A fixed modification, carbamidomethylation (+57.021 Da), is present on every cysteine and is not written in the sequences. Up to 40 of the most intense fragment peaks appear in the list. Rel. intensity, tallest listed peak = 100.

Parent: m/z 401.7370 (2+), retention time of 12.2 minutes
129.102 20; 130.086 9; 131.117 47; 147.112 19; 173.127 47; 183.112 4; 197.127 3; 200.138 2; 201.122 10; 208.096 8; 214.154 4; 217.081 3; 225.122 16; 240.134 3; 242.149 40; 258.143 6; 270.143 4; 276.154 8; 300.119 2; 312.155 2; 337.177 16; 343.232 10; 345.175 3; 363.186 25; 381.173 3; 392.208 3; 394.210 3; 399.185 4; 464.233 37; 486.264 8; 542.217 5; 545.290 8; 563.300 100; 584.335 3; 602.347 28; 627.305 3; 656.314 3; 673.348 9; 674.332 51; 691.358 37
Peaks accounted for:
- 129.102: y1-H2O
- 130.086: y1-NH3
- 147.112: y1
- 173.127: a2
- 183.112: b2-H2O
- 201.122: b2
- 240.134: internal-VSA-H2O
- 258.143: internal-VSA
- 270.143: b3-H2O
- 343.232: y3
- 584.335: y6-H2O
- 602.347: y6
Shortlist:
#1 TVSATPVK (fairly high)
Monoisotopic mass: 801.4596 Da
Error: -0.2 ppm
Intensity explained: 27%
Backbone bonds with an ion: 3 of 7
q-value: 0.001
From protein: Origin recognition complex subunit 1 (orc-1, Q9XX17)
Residues: 11-18
Neutral mass: 801.459 Da
Order not fixed by the main ion series: T1-V2, S3-T5, P6-V7

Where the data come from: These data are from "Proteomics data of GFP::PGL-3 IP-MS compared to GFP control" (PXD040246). In terms of species, the sample is from Caenorhabditis elegans. Recorded for this sample: material: embryos; treatment: heat stress (26 °C); extract: GFP-Trap immunoprecipitation. The peptides result from digestion with trypsin. Fragmentation: HCD; instrument: Orbitrap Exploris 480.